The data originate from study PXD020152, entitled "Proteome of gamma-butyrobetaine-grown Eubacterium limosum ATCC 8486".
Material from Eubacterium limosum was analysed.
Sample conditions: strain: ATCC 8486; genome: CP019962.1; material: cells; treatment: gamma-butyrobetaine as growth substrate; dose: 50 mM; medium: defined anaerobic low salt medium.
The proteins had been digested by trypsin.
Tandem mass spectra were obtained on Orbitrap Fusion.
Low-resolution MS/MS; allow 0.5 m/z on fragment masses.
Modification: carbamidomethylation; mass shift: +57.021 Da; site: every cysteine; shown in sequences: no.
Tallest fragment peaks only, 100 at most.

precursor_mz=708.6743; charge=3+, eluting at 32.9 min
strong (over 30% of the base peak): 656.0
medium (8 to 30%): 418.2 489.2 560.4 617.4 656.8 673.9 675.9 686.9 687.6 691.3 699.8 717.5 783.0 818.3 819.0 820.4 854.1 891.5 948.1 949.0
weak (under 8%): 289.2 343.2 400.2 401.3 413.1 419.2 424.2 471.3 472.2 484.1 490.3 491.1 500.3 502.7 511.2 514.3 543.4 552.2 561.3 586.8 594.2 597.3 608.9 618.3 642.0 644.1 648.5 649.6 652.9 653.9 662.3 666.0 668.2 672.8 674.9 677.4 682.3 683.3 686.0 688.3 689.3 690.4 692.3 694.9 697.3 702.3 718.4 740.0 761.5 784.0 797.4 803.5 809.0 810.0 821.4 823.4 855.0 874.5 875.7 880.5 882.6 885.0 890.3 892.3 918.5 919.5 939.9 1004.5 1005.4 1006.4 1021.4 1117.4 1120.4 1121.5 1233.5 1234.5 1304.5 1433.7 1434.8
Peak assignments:
289.2 → y2
343.2 → b3
418.2 → y3
419.2 → y3 isotope
471.3 → y4-H2O
489.2 → y4
560.4 → y5
561.3 → y5 isotope
617.4 → b11^2+
691.3 → y6
692.3 → y6 isotope
717.5 → b13^2+
783.0 → b14^2+
818.3 → y15^2+ or b15^2+
820.4 → y7
821.4 → y7 isotope
854.1 → b16^2+
891.5 → y8 or y16^2+
948.1 → y17^2+
1021.4 → b9
1120.4 → b10
1121.5 → b10 isotope
1233.5 → b11
1234.5 → b11 isotope
1304.5 → b12
1433.7 → b13
1434.8 → b13 isotope
Proposed sequence: TQIFSSDNQVIAEMAAENR
Confidence: very high
Close rivals: none
Elemental formula: C88H142N26O33S
Calculated mass: 2122.9953 Da
Intensity explained: 37%
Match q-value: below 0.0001
Observed mass: 2123.001 Da
Order taken from the database: T1-Q2, F4-Q9, N18-R19